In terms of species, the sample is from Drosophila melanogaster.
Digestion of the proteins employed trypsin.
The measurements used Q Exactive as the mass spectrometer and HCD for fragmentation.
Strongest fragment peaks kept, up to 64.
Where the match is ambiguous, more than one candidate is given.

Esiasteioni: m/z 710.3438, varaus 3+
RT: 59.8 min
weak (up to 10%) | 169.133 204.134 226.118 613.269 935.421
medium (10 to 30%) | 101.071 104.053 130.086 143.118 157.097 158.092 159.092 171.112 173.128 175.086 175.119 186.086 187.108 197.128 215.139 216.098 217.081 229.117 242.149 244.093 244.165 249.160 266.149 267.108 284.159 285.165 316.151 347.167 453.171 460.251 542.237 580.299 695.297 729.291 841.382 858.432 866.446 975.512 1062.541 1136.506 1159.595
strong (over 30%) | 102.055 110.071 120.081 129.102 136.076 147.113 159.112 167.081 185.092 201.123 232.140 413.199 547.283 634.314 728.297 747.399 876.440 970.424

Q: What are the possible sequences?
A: FQHEADLEPSVELSSLDGR - 0.99

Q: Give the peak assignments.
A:
Q immonium 101.071
E immonium 102.055
H immonium 110.071
F immonium 120.081
int PS-CO 157.097
y1-NH3 158.092
int SV-CO 159.112
int PS-H2O 167.081
int LS-CO 173.128
y1 175.119
int PS 185.092
int SV 187.108
int LS 201.123
int DL 229.117
y2 232.140
int PSV-H2O 266.149
int HE 267.108
int PSV 284.159
int SVE 316.151
y3 347.167
int EPSV 413.199
int HEAD 453.171
y4 460.251
b4 542.237
y5 547.283
y11++ 580.299
b5 613.269
y6 634.314
b6 728.297
y7 747.399
b7 841.382
y8-H2O 858.432
y8 876.440
b8 970.424
y9 975.512
y10 1062.541
b10-H2O 1136.506
y11 1159.595

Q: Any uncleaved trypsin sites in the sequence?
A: No, none.

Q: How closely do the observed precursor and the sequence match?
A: The calculated m/z is 710.3430, so the error is +1.1 ppm.

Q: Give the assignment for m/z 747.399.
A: The peak at m/z 747.399 belongs to y7, i.e. the last 7 residues (LSSLDGR), charge 1+.